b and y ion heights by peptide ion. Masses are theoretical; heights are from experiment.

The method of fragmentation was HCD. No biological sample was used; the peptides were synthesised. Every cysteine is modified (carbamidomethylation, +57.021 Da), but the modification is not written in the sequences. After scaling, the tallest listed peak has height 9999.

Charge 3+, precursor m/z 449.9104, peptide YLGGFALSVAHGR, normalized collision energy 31
• 175.1190  1000 "y(1)"
• 185.1033  200 "y(3)++"
• 220.6219  300 "y(4)++"
• 232.1404  1300 "y(2)"
• 270.1561  400 "y(5)++"
• 277.1547  1600 "b(2)"
• 313.6721  900 "y(6)++"
• 369.1993  2099 "y(3)"
• 370.2141  1600 "y(7)++"
• 405.7327  1700 "y(8)++"
• 440.2365  5000 "y(4)"
• 479.2669  700 "y(9)++"
• 507.7776  500 "y(10)++"
• 536.2883  2500 "y(11)++"
• 539.3049  3000 "y(5)"
• 592.8304  500 "y(12)++"
• 609.3031  600 "b(6)"
• 626.3369  9999 "y(6)"
• 722.3872  200 "b(7)"
• 739.4210  4399 "y(7)"
• 810.4581  2300 "y(8)"
• 957.5265  100 "y(9)"
• 1071.5695  200 "y(11)"

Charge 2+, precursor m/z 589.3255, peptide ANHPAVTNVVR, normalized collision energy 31
• 175.1190  700 "y(1)"
• 186.0873  100 "b(2)"
• 323.1462  4099 "b(3)"
• 428.2560  1400 "y(8)++"
• 491.2361  300 "b(5)"
• 496.7854  2300 "y(9)++"
• 553.8069  200 "y(10)++"
• 588.3464  600 "y(5)"
• 590.3045  200 "b(6)"
• 687.4148  500 "y(6)"
• 758.4519  1000 "y(7)"
• 855.5047  9999 "y(8)"
• 992.5636  200 "y(9)"

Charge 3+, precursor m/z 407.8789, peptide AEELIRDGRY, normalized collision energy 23
• 182.0812  400 "y(1)"
• 201.0870  1500 "b(2)"
• 330.1296  200 "b(3)"
• 333.6695  500 "y(5)++"
• 390.2116  600 "y(6)++"
• 395.2037  300 "y(3)"
• 446.7536  1300 "y(7)++"
• 510.2307  200 "y(4)"
• 511.2749  9999 "y(8)++"
• 575.7962  3798 "y(9)++"

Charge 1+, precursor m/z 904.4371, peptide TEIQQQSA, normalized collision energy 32
• 177.0870  2099 "y(2)"
• 231.0975  9999 "b(2)"
• 305.1456  1100 "y(3)"
• 344.1816  2600 "b(3)"
• 433.2041  1500 "y(4)"
• 472.2402  3701 "b(4)"
• 600.2988  3501 "b(5)"
• 728.3574  1400 "b(6)"

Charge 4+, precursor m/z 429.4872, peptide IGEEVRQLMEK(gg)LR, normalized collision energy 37
• 171.1128  1300 "b(2)"
• 175.1190  5698 "y(1)"
• 288.2030  4699 "y(2)"
• 406.7167  500 "b(7)++"
• 514.2766  500 "b(12)+++"
• 530.3409  5497 "y(3)"
• 594.3375  1700 "y(8)++"
• 643.8717  5097 "y(9)++"
• 659.3835  9999 "y(4)"
• 684.3675  800 "b(6)"
• 708.3930  7499 "y(10)++"
• 772.9143  2300 "y(11)++"
• 790.4240  5200 "y(5)"
• 812.4261  3999 "b(7)"
• 903.5081  800 "y(6)"
• 925.5101  600 "b(8)"

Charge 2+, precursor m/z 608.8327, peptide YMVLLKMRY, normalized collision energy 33
• 182.0812  100 "y(1)"
• 295.1111  8500 "b(2)"
• 338.1823  500 "y(2)"
• 355.7045  600 "y(5)++"
• 394.1795  3601 "b(3)"
• 412.2466  1600 "y(6)++"
• 461.7808  3100 "y(7)++"
• 469.2228  1999 "y(3)"
• 507.2636  700 "b(4)"
• 518.2957  300 "b(8)++"
• 527.3010  2800 "y(8)++"
• 597.3177  5698 "y(4)"
• 620.3477  100 "b(5)"
• 710.4018  8197 "y(5)"
• 823.4858  9999 "y(6)"
• 922.5543  8998 "y(7)"
• 1053.5947  1500 "y(8)"

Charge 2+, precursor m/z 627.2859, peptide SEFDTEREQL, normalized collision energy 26
• 132.1019  400 "y(1)"
• 217.0819  8900 "b(2)"
• 260.1605  400 "y(2)"
• 364.1503  1100 "b(3)"
• 479.1772  500 "b(4)"
• 519.2485  1899 "y(8)++"
• 545.3042  1200 "y(4)"
• 561.7385  800 "b(9)++"
• 580.2249  400 "b(5)"
• 674.3468  1700 "y(5)"
• 775.3945  4299 "y(6)"
• 865.3687  700 "b(7)"
• 890.4214  6401 "y(7)"
• 994.4113  1600 "b(8)"
• 1037.4899  9999 "y(8)"
• 1122.4698  800 "b(9)"

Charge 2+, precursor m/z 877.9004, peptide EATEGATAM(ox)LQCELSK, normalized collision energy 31
• 147.1128  1800 "y(1)"
• 201.0870  3999 "b(2)"
• 234.1448  5600 "y(2)"
• 302.1347  2900 "b(3)"
• 347.2289  3501 "y(3)"
• 431.1772  900 "b(4)"
• 476.2715  2500 "y(4)"
• 488.1987  1000 "b(5)"
• 512.7437  700 "y(8)++"
• 559.2358  1899 "b(6)"
• 636.3021  8598 "y(5)"
• 660.2835  1000 "b(7)"
• 662.8154  300 "y(12)++"
• 727.3367  700 "y(13)++"
• 731.3206  600 "b(8)"
• 764.3607  6899 "y(6)"
• 777.8605  300 "y(14)++"
• 877.4448  9301 "y(7)"
• 991.4401  300 "b(10)"
• 1024.4802  7699 "y(8)"
• 1095.5173  8998 "y(9)"
• 1196.5649  9999 "y(10)"
• 1267.6021  2800 "y(11)"
• 1324.6235  7299 "y(12)"
• 1453.6661  1500 "y(13)"

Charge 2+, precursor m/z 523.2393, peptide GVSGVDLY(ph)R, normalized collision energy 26
• 157.0972  3100 "b(2)"
• 175.1190  300 "y(1)"
• 244.1292  1999 "b(3)"
• 301.1506  1100 "b(4)"
• 373.1677  1200 "y(5)++"
• 400.2191  800 "b(5)"
• 401.6784  200 "y(6)++"
• 418.1486  1300 "y(2)"
• 445.1944  4499 "y(7)++"
• 531.2327  2099 "y(3)"
• 646.2596  9999 "y(4)"
• 745.3280  1700 "y(5)"
• 802.3495  3999 "y(6)"
• 871.3597  400 "b(8)"
• 889.3815  8798 "y(7)"

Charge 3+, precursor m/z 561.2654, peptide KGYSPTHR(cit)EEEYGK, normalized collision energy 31
• 147.1128  3492 "y(1)"
• 186.1237  2540 "b(2)"
• 204.1343  6189 "y(2)"
• 349.1870  952 "b(3)"
• 367.1976  6189 "y(3)"
• 386.1928  2540 "b(7)++"
• 436.2191  1270 "b(4)"
• 464.7354  952 "b(8)++"
• 496.2402  2064 "y(4)"
• 524.7383  2382 "y(8)++"
• 529.2567  1111 "b(9)++"
• 575.2622  476 "y(9)++"
• 593.7780  1587 "b(10)++"
• 623.7886  3810 "y(10)++"
• 625.2828  3174 "y(5)"
• 634.3195  3651 "b(6)"
• 658.2993  3174 "b(11)++"
• 667.3046  3015 "y(11)++"
• 739.8309  794 "b(12)++"
• 748.8362  1587 "y(12)++"
• 754.3254  9999 "y(6)"
• 768.3417  1429 "b(13)++"
• 771.3784  1746 "b(7)"
• 777.3470  9526 "y(13)++"
• 911.4105  1905 "y(7)"
• 1048.4694  635 "y(8)"
• 1246.5698  476 "y(10)"

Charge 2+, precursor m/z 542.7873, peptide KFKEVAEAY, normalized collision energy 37
• 182.0812  9999 "y(1)"
• 253.1183  3401 "y(2)"
• 276.1707  1000 "b(2)"
• 352.2105  300 "b(6)++"
• 404.2656  500 "b(3)"
• 405.2056  500 "y(7)++"
• 416.7318  300 "b(7)++"
• 452.2504  200 "b(8)++"
• 533.3082  500 "b(4)"
• 632.3766  700 "b(5)"
• 703.4138  1200 "b(6)"
• 809.4039  100 "y(7)"
• 832.4564  1100 "b(7)"
• 903.4935  600 "b(8)"

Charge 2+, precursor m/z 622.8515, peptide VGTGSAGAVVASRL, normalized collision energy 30
• 157.0972  1100 "b(2)"
• 258.1448  1100 "b(3)"
• 288.2030  500 "y(2)"
• 315.1663  700 "b(4)"
• 375.2350  1600 "y(3)"
• 402.1983  400 "b(5)"
• 446.2722  3899 "y(4)"
• 465.7720  300 "y(10)++"
• 473.2354  500 "b(6)"
• 544.8066  500 "y(12)++"
• 545.3406  5698 "y(5)"
• 557.3042  600 "b(13)++"
• 573.3173  600 "y(13)++"
• 601.2940  600 "b(8)"
• 644.4090  5000 "y(6)"
• 700.3624  600 "b(9)"
• 715.4461  2400 "y(7)"
• 772.4676  9999 "y(8)"
• 799.4308  300 "b(10)"
• 843.5047  5000 "y(9)"
• 930.5367  2800 "y(10)"
• 987.5582  3000 "y(11)"
• 1088.6058  600 "y(12)"
• 1145.6273  1100 "y(13)"

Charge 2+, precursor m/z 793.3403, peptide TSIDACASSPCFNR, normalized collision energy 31
• 175.1190  1300 "y(1)"
• 189.0870  2800 "b(2)"
• 289.1619  1200 "y(2)"
• 417.1980  1700 "b(4)"
• 436.2303  700 "y(3)"
• 488.2351  400 "b(5)"
• 596.2609  400 "y(4)"
• 693.3137  9999 "y(5)"
• 780.3458  4199 "y(6)"
• 867.3777  8998 "y(7)"
• 938.4149  7900 "y(8)"
• 1098.4456  9701 "y(9)"
• 1169.4827  5800 "y(10)"
• 1284.5095  8500 "y(11)"
• 1397.5936  800 "y(12)"

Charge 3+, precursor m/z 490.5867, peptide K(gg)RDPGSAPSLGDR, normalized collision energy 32
• 175.1190  1200 "y(1)"
• 306.1666  200 "b(4)++"
• 322.6718  5800 "y(6)++"
• 334.6774  500 "b(5)++"
• 347.1674  1300 "y(3)"
• 358.1903  200 "y(7)++"
• 378.1934  1000 "b(6)++"
• 399.2463  100 "b(2)"
• 413.7119  900 "b(7)++"
• 460.2514  1700 "y(4)"
• 514.2732  900 "b(3)"
• 547.2834  4499 "y(5)"
• 611.3260  300 "b(4)"
• 614.3074  200 "y(12)++"
• 644.3362  9999 "y(6)"
• 668.3475  800 "b(5)"
• 715.3734  700 "y(7)"
• 755.3795  1800 "b(6)"
• 802.4053  300 "y(8)"
• 826.4166  3401 "b(7)"
• 859.4268  200 "y(9)"